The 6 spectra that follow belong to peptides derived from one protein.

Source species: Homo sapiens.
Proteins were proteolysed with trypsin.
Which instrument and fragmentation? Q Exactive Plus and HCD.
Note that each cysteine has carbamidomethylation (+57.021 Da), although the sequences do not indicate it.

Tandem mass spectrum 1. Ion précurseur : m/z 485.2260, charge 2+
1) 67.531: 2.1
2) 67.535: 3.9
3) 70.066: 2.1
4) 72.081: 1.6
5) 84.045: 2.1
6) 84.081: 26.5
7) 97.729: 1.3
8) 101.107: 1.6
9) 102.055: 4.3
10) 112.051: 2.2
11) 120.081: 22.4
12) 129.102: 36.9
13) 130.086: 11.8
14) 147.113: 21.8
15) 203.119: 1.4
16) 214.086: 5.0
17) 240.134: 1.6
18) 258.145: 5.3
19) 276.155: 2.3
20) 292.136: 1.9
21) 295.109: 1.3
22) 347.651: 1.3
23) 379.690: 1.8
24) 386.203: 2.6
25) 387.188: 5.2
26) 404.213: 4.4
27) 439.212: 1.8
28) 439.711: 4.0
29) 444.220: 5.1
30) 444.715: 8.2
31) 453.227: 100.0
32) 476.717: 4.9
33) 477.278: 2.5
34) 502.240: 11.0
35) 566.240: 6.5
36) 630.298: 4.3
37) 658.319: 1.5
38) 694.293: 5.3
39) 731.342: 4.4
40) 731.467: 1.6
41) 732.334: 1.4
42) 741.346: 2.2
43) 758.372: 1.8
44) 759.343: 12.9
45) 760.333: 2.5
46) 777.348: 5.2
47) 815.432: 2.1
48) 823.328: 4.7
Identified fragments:
mz,ion
147.113,y1 +K
276.155,y2 +E
404.213,y3 +Q
295.109,b2 +FM[Oxidation]
566.240,b4 +RD
694.293,b5 +Q
347.651,b5^2+
823.328,b6 +E
129.102,y1-H2O
130.086,y1-NH3
258.145,y2-H2O
386.203,y3-H2O
387.188,y3-NH3
658.319,y5-NH3
758.372,y6-CH4SO
502.240,b4-CH4SO
630.298,b5-CH4SO
759.343,b6-CH4SO
453.227,parent-CH4SO^2+
476.717,parent-NH3^2+
84.045,imm. E-H2O
84.081,imm. K-NH3
101.107,imm. K
102.055,imm. E
120.081,imm. F
Candidate sequences:
* FM[Oxidation]RDQEK (firm)

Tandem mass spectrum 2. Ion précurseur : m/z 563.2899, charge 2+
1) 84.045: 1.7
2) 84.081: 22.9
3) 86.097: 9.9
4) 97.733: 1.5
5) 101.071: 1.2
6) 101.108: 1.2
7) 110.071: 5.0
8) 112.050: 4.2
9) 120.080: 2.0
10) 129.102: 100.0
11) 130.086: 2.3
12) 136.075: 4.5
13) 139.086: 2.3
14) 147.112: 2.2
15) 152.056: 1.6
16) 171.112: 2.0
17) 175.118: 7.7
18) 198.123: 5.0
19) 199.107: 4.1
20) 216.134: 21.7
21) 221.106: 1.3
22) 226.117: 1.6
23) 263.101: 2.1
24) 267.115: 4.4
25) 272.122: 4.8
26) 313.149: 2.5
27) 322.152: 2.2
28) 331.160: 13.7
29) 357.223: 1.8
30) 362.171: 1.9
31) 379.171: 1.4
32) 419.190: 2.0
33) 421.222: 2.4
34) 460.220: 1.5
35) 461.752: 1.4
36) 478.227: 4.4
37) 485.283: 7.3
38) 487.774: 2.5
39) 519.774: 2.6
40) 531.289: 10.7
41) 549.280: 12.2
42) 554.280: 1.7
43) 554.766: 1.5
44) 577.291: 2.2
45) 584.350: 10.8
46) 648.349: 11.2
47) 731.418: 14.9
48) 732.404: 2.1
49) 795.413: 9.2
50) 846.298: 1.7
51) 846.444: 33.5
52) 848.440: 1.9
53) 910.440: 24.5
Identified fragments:
mz,ion
175.118,y1 +R
322.152,y2 +M[Oxidation]
421.222,y3 +V
549.280,y4 +Q
648.349,y5 +V
795.413,y6 +F
910.440,y7 +D
519.774,y8^2+ +K
216.134,b2 +SK
331.160,b3 +D
478.227,b4 +F
577.291,b5 +V
357.223,y3-CH4SO
485.283,y4-CH4SO
584.350,y5-CH4SO
731.418,y6-CH4SO
846.444,y7-CH4SO
487.774,y8-CH4SO^2+
198.123,b2-H2O
199.107,b2-NH3
313.149,b3-H2O
460.220,b4-H2O
531.289,parent-CH4SO^2+
554.280,parent-H2O^2+
362.171,internal-DFV
84.045,imm. Q-NH3
84.081,imm. K-NH3
101.071,imm. Q
101.108,imm. K
120.080,imm. F
Candidate sequences:
* SKDFVQVM[Oxidation]R (firm)

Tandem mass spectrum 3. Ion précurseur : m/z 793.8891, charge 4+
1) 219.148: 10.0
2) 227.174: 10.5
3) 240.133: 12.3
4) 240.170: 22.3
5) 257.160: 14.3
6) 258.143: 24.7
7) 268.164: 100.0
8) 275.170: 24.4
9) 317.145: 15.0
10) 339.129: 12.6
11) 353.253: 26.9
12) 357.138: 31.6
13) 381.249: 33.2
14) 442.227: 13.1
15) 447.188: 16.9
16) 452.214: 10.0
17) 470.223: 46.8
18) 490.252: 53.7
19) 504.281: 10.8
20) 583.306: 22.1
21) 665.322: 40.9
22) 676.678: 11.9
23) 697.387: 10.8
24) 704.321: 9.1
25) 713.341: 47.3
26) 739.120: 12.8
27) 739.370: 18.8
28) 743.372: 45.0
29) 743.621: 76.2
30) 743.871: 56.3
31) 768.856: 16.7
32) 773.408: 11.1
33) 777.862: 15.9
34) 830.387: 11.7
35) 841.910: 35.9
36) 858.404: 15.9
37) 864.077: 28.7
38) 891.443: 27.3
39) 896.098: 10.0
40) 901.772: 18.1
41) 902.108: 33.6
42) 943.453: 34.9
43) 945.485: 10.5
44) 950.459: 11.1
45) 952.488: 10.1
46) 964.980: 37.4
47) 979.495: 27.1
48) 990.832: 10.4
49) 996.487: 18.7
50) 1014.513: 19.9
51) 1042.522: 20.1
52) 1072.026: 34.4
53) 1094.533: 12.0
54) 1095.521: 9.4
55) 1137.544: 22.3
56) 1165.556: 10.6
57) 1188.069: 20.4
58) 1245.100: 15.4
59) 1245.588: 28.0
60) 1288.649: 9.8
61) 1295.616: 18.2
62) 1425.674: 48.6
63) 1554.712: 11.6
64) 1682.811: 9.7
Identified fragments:
mz,ion
275.170,y2 +QK
665.322,y5 +NFE
979.495,y7 +WK
490.252,y7^2+
1425.674,y11
713.341,y11^2+
1554.712,y12 +E
777.862,y12^2+
1682.811,y13 +K
841.910,y13^2+
891.443,y14^2+ +V
964.980,y15^2+ +F
1014.513,y16^2+ +V
676.678,y16^3+
1072.026,y17^2+ +D
1137.544,y18^2+ +M
1188.069,y19^2+ +T
1245.100,y20^2+ +N
1295.616,y21^2+ +T
864.077,y21^3+
901.772,y22^3+ +L
990.832,y25^3+ +PGL
743.372,y25^4+
357.138,b4
470.223,b5 +L
583.306,b6 +L
257.160,y2-H2O
258.143,y2-NH3
768.856,y12-H2O^2+
339.129,b4-H2O
452.214,b5-H2O
442.227,a5
227.174,internal-LL
268.164,internal-PGL
317.145,internal-TNT
381.249,internal-PGLL
447.188,internal-TMDV
504.281,internal-FVKE
743.621,y25^4+ isotope
743.871,y25^4+ 2nd isotope
902.108,y22^3+ isotope
Candidate sequences:
* SDPGLLTNTMDVFVKEPSFDWKNFEQK (firm)

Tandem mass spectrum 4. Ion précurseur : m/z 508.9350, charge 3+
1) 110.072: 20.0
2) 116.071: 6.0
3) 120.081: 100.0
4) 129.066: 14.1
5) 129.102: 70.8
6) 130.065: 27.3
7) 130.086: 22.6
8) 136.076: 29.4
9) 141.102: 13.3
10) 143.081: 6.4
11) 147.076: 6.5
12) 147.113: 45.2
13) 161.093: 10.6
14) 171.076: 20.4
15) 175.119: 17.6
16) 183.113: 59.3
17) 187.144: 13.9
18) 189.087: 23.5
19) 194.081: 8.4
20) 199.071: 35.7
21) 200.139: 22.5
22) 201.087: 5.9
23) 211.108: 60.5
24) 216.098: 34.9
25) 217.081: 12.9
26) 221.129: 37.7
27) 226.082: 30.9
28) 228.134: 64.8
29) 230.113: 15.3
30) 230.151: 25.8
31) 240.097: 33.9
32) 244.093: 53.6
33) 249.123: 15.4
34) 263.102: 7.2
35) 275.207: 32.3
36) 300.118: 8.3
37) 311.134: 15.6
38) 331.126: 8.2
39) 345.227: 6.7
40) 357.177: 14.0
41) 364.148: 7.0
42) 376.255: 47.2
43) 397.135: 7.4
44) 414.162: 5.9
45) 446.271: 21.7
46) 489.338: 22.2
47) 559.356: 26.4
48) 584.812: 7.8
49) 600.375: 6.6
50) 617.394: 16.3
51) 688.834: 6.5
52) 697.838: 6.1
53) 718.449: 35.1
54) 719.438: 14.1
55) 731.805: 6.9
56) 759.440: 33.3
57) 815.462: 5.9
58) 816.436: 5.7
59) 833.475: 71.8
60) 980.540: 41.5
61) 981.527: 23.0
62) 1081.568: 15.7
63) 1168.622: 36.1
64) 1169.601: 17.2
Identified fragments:
mz,ion
147.113,y1 +K
275.207,y2 +K
376.255,y3 +T
489.338,y4 +I
617.394,y5 +Q
718.449,y6 +T
833.475,y7 +D
980.540,y8 +F
1168.622,y10 +ST
584.812,y10^2+
228.134,b2 +LN
357.177,b3 +E
129.102,y1-H2O
130.086,y1-NH3
600.375,y5-NH3
815.462,y7-H2O
816.436,y7-NH3
697.838,y12-NH3^2+
211.108,b2-NH3
200.139,a2
161.093,internal-ST-CO
171.076,internal-ST-H2O
189.087,internal-ST
199.071,internal-ES-H2O
216.098,internal-NE-CO
217.081,internal-ES
221.129,internal-TF-CO
226.082,internal-NE-H2O
230.113,internal-TQ
230.151,internal-TK
244.093,internal-NE
249.123,internal-TF
263.102,internal-FD
331.126,internal-NES
364.148,internal-TFD
120.081,imm. F
Candidate sequences:
* LNESTFDTQITKK (firm)

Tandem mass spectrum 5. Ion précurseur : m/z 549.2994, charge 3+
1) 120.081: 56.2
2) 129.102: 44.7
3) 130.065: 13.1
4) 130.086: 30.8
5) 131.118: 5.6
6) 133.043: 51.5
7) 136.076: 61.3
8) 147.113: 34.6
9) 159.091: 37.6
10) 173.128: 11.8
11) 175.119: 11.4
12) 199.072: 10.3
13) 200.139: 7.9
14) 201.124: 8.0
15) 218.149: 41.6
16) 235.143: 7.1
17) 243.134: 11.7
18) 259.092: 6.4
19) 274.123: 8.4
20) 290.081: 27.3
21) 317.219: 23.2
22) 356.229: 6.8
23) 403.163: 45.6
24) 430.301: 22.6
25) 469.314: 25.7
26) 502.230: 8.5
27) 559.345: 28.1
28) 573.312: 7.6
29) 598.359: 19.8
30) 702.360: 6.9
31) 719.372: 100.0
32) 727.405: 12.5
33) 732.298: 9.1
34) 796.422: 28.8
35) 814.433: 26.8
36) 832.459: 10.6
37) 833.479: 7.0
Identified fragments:
mz,ion
147.113,y1 +K
218.149,y2 +A
317.219,y3 +V
430.301,y4 +L
559.345,y5 +E
719.372,y6 +C
832.459,y7 +L
356.229,b3 +KNI
469.314,b4 +L
598.359,b5 +E
727.405,b6 +E
814.433,b7 +S
129.102,y1-H2O
130.086,y1-NH3
200.139,y2-H2O
201.124,y2-NH3
796.422,b7-H2O
243.134,internal-LE
259.092,internal-EE
274.123,internal-LC
290.081,internal-CE
403.163,internal-LCE
502.230,internal-CELV
133.043,imm. C(cam)
Candidate sequences:
* KNILEESLCELVAK (firm)

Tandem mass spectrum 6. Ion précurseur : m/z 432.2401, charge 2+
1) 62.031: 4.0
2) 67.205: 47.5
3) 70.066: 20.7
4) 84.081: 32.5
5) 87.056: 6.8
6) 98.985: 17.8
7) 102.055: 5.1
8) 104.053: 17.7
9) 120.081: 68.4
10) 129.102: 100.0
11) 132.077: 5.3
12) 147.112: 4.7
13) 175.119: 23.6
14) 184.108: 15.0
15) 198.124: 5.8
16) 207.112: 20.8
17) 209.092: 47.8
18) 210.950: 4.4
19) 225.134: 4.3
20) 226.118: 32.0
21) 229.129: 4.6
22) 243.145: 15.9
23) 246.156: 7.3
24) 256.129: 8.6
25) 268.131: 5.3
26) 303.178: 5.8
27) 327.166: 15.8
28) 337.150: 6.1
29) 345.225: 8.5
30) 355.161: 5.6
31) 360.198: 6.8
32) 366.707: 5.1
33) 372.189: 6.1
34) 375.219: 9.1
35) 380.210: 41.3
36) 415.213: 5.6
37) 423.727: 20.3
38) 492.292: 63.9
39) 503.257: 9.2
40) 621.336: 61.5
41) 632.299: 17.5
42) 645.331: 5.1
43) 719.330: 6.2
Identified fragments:
mz,ion
175.119,y1 +R
246.156,y2 +A
345.225,y3 +V
492.292,y4 +F
621.336,y5 +E
375.219,y6^2+ +K
243.145,b2 +NK
372.189,b3 +E
229.129,y2-NH3
366.707,y6-NH3^2+
225.134,b2-H2O
226.118,b2-NH3
355.161,b3-NH3
87.056,a1
423.727,parent-NH3^2+
84.081,imm. K-NH3
102.055,imm. E
120.081,imm. F
Candidate sequences:
* NKEFVAR (firm)

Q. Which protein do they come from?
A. DNA-dependent protein kinase catalytic subunit (PRKDC, P78527).